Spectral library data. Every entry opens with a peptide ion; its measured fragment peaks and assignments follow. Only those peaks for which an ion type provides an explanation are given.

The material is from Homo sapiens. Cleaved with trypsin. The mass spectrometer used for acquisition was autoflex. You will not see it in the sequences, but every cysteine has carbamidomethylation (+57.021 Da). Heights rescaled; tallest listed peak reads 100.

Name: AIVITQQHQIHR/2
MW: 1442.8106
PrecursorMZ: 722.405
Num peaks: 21
294.167 20 y(2)-H2O
312.175 30 y(2)
409.726 28 y(6)^2
425.261 56 y(3)
524.284 26 y(8)^2
553.319 50 y(4)
580.818 68 y(9)^2
621.339 43 y(10)-H2O^2
630.352 50 y(10)^2
686.901 18 y(11)^2
690.374 41 y(5)
713.400 20 parent-H2O^2
713.901 47 parent-NH3^2
818.436 21 y(6)
891.503 16 b(8)
929.461 33 y(7)-NH3
946.491 52 y(7)
1019.563 28 b(9)
1047.538 100 y(8)
1132.635 17 b(10)
1160.632 35 y(9)
Match confidence: high, 99%

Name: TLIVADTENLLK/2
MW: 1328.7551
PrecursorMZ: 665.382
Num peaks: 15
187.143 12 a(2)
213.158 6 internal IV
215.139 25 b(2)
260.198 4 y(2)
328.220 37 b(3)
427.288 12 b(4)
458.219 4 internal TENL
558.324 4 y(10)^2
558.827 6 y(10)^2 M+1
616.363 7 y(5)
717.423 16 y(6)
832.443 25 y(7)
903.475 100 y(8)
1002.541 59 y(9)
1115.625 31 y(10)
Match confidence: high, 99%

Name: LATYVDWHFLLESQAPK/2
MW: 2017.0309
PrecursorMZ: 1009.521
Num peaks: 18
426.239 33 y(4)-NH3
530.287 39 y(5)
530.304 64 b(5)-H2O
548.301 57 b(5)
567.269 54 b(9)^2
663.340 80 b(6)
678.348 40 y(11)^2
680.363 29 b(11)^2
726.858 36 y(12)-H2O^2
744.884 39 b(12)^2
772.406 52 y(7)
843.420 50 b(14)-H2O^2
849.415 32 b(7)
885.504 60 y(8)
917.464 100 y(15)^2
1001.010 61 parent-NH3^2
1032.580 32 y(9)
1133.538 35 b(9)
Match confidence: fairly high, 95%